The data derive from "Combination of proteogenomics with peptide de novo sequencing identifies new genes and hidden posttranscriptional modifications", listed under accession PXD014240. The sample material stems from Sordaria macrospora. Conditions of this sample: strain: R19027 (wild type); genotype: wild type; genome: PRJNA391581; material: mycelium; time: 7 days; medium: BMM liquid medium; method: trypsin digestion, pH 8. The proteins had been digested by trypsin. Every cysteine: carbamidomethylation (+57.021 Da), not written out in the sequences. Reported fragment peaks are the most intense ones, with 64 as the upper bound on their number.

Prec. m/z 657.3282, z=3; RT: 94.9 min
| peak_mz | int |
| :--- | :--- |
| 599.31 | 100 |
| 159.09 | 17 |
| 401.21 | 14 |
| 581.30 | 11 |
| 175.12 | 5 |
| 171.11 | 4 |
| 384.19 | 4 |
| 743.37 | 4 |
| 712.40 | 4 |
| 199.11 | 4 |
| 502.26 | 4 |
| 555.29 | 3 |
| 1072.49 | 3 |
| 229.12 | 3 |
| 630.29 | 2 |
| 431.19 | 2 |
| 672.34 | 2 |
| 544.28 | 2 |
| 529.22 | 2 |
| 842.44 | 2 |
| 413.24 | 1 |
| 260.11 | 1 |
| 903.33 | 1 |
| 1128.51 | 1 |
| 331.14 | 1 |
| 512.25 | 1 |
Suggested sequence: IDALMQAVDDWIPTPER (99%)
Molecular formula: C87H136N22O28S
Theoretical neutral mass: 1968.9615 Da
Mass error: +0.6 ppm
Share of listed intensity explained: 95%
Bond coverage: 12 of 16
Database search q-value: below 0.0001
Protein's organism: Sordaria macrospora
Neutral mass: 1968.963 Da
Residues whose order the peaks leave open: I1-D2, A3-L4, P15-E16
Fragment ions: y1 = 175.12; y3 = 401.21; y4 = 502.26; y5 = 599.31; y6 = 712.40; b2 = 229.12; b4 = 413.24; b5 = 544.28; b6 = 672.34; b7 = 743.37; b8 = 842.44; b10 = 1072.49; y3-17 = 384.19; y5-18 = 581.30; int(AV) = 171.11; int(PT) = 199.11; int(MQ) = 260.11; int(MQA) = 331.14; int(DALM) = 431.19; int(DWIP) = 512.25; imm. W = 159.09